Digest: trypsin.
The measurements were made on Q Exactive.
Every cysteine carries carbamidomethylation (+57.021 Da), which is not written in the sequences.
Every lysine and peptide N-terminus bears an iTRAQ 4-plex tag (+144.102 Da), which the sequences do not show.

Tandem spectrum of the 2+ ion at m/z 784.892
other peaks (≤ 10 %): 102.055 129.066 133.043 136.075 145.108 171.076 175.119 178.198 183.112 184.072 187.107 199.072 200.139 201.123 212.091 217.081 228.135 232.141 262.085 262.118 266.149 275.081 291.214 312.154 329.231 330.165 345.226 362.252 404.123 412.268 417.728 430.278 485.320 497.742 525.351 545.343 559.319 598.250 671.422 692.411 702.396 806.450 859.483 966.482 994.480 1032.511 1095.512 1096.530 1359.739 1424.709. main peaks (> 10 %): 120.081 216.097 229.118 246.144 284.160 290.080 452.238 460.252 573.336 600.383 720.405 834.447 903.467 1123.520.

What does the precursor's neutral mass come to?
Multiplying (m/z − 1.00728) by 2 gives a neutral mass of 1567.769 Da.

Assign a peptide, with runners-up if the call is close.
{"SLDLFNCEVTNL": "99%"}

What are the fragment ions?
102.055 E immonium; 120.081 F immonium; 133.043 C(cam) immonium; 145.108 cleaved tag; 183.112 internal-VT-18; 201.123 internal-VT; 216.097 internal-TN; 228.135 y2-18; 229.118 y2-17; 232.141 b1; 246.144 y2; 262.085 internal-CE-28; 262.118 internal-FN; 275.081 internal-NC; 290.080 internal-CE; 330.165 y3-17; 345.226 b2; 404.123 internal-NCE; 460.252 b3; 545.343 a4; 573.336 b4; 692.411 a5; 702.396 b5-18; 720.405 b5; 806.450 a6; 834.447 b6; 966.482 a7; 994.480 b7; 1123.520 b8

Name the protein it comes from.
Acidic leucine-rich nuclear phosphoprotein 32 family member A (Anp32a, O35381), residues 117 to 128.